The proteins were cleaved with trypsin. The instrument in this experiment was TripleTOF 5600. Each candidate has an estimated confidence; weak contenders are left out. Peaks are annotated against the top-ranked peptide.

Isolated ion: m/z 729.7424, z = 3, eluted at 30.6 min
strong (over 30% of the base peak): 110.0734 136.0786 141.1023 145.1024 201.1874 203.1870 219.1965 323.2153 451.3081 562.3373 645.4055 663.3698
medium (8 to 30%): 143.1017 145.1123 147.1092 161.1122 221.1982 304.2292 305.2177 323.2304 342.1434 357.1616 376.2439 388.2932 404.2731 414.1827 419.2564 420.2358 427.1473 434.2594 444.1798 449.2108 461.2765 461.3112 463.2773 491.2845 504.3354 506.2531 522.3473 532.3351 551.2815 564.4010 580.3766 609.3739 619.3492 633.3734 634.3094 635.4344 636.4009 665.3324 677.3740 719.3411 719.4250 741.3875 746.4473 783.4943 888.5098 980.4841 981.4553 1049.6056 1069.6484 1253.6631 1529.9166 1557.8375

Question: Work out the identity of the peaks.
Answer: imm H at 110.0734, y1+ at 451.3081, b1+ at 491.2845, y2+ at 522.3473, b2+ at 562.3373, y3+ at 635.4344, b3+ at 663.3698, b10++ at 741.3875, y7+ at 1049.6056, b8+ at 1253.6631

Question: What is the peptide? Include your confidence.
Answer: [iTRAQ8plex]-WATPQLHDIDALAK[iTRAQ8plex]
Match confidence: 99%

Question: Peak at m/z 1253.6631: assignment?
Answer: Identity of m/z 1253.6631: b8+ - the first 8 residues (WATPQLHD), charge 1+.

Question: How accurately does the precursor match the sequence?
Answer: The error is -11.7 ppm, given a calculated m/z of 729.7509.